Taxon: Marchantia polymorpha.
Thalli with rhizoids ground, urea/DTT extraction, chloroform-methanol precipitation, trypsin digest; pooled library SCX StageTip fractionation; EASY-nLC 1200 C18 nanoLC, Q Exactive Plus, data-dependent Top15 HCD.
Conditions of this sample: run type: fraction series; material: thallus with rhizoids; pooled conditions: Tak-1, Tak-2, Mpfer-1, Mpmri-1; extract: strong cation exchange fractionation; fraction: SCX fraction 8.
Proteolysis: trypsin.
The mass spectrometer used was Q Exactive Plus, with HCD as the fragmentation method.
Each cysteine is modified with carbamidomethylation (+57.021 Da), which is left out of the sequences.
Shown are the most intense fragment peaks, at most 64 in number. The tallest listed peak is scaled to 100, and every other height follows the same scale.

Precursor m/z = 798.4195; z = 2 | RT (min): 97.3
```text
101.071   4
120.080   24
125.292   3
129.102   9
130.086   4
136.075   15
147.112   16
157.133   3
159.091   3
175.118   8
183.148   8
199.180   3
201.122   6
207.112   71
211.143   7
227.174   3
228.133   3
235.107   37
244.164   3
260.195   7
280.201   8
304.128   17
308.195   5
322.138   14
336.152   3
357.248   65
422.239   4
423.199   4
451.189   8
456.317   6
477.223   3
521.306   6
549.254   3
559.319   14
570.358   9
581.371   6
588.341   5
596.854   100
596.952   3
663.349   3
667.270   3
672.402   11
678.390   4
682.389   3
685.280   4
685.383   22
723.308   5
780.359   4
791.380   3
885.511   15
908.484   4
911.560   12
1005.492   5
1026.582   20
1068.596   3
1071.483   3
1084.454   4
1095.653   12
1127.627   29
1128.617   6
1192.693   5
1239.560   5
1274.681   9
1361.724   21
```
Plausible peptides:
1. SFSFTDLLDNVPLK, 0.99
Chemical formula: C74H114N16O23
Theoretical neutral mass: 1594.8243 Da
Backbone bonds with an ion: 11 of 13
Protein match: ARID domain-containing protein (Mp_6g01030, A0AAF6BM92)
Annotation: [(120.080, "imm(F)"), (129.102, "y1-H2O"), (130.086, "y1-NH3"), (147.112, "y1"), (183.148, "int. PL-CO"), (199.180, "int. LL-CO"), (207.112, "a2"), (211.143, "int. PL"), (227.174, "int. LL"), (235.107, "b2"), (260.195, "y2"), (304.128, "b3-H2O"), (322.138, "b3"), (336.152, "int. SFT"), (357.248, "y3"), (456.317, "y4"), (570.358, "y5"), (667.270, "b6-H2O"), (685.280, "b6"), (685.383, "y6"), (780.359, "b7-H2O"), (911.560, "y8"), (1026.582, "y9"), (1127.627, "y10"), (1361.724, "y12")]
Probably co-isolated: QIYPPINVLPSLSR (2+), giving y1 175.118, y5 559.319, y6 672.402, y8 885.511, y10 1095.653, y11 1192.693